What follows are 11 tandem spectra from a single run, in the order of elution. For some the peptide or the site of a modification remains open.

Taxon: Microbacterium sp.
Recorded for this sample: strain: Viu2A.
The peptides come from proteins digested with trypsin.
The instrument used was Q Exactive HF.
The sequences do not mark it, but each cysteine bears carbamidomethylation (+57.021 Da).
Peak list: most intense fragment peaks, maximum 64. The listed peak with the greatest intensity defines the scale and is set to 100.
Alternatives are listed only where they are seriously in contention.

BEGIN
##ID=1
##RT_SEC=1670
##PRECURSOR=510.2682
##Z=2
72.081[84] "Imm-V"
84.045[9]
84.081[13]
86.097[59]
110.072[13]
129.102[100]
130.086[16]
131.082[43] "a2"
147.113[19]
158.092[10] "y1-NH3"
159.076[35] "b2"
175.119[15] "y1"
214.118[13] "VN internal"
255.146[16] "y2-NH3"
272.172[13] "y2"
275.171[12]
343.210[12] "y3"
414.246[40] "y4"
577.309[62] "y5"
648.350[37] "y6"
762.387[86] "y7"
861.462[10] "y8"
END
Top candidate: SAVNAYAAPR
Est. probability: 99%

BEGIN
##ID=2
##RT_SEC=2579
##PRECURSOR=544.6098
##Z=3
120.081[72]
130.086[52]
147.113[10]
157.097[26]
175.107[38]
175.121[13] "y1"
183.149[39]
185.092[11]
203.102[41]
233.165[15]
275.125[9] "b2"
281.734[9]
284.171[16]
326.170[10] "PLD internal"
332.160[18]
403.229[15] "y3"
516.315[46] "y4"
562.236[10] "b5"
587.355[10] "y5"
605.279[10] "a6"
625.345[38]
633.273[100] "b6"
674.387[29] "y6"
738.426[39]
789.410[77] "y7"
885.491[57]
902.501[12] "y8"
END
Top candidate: HHETGAPLDSAIVER
Est. probability: 99%

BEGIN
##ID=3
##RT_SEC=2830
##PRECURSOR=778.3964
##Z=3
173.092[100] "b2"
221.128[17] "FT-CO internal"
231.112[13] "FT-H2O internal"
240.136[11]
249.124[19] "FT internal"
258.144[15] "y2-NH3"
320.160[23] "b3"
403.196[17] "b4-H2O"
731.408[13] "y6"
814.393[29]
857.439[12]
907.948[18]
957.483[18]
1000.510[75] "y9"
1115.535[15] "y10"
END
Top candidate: TAFTVTGDRVAVDGPDAEQKQK
Est. probability: 60%

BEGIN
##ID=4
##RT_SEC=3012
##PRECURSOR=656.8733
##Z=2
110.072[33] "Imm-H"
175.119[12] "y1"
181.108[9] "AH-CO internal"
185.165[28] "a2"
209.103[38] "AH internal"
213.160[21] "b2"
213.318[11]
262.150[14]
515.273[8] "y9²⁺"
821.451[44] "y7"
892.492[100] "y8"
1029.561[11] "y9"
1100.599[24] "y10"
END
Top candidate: VIAHAALYEAVR
Est. probability: 90%

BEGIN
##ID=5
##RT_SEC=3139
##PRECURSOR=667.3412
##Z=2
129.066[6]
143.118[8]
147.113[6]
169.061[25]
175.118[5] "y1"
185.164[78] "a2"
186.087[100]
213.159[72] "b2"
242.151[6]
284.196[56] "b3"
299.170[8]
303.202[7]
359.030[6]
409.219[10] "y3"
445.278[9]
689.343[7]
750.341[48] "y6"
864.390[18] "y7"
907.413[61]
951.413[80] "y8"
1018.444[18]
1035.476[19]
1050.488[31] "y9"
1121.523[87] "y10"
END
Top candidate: VIAVSNPEDAYR
Est. probability: 99%

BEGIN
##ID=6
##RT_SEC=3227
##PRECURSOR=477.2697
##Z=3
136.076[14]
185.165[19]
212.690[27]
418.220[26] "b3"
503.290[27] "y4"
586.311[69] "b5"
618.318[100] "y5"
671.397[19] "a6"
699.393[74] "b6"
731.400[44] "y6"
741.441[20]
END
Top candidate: FRNPALIDTVQR
Est. probability: 90%

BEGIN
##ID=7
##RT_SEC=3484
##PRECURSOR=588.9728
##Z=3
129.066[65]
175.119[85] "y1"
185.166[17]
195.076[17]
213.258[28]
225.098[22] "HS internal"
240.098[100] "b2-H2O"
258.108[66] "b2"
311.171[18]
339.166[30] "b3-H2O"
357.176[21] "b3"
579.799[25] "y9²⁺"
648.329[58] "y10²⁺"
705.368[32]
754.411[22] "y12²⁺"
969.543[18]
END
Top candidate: EQVIHSLVYSYRDR
Est. probability: 90%

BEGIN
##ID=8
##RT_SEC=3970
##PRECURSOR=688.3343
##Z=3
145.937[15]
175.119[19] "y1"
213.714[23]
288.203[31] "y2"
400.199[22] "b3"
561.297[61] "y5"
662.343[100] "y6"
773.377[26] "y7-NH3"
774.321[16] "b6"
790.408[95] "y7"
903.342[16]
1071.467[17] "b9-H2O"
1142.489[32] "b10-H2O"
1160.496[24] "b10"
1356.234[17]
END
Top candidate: VYHVCDEVSAIQTGSEIR
Est. probability: 90%

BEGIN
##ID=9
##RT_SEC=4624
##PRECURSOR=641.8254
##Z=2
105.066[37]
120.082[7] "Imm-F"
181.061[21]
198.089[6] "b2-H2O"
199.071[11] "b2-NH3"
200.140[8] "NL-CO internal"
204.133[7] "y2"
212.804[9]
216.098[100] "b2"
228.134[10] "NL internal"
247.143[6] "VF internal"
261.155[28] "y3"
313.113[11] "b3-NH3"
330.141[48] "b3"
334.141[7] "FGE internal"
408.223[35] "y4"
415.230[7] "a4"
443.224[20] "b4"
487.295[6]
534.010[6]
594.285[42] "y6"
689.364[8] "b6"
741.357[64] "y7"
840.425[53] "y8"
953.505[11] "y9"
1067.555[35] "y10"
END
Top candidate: SQNLVFGEFGGK
Est. probability: 99%

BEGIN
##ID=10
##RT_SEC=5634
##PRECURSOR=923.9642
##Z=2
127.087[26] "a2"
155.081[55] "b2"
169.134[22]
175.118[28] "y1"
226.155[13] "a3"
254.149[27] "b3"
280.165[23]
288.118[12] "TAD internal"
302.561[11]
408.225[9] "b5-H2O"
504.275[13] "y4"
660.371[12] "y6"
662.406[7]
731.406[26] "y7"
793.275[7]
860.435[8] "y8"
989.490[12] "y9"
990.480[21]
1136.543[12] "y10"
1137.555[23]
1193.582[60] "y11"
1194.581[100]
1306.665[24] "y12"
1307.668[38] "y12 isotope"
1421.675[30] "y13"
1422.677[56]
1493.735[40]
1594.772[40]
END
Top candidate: GPVTADLGFEEAGVTLDR
Est. probability: 99%

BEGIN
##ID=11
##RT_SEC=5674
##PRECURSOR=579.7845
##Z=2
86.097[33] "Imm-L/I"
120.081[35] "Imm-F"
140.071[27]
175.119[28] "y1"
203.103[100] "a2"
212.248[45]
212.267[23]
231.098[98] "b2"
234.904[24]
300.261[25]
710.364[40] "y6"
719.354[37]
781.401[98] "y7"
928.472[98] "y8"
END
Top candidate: TEFAMSIFGR
Est. probability: 90%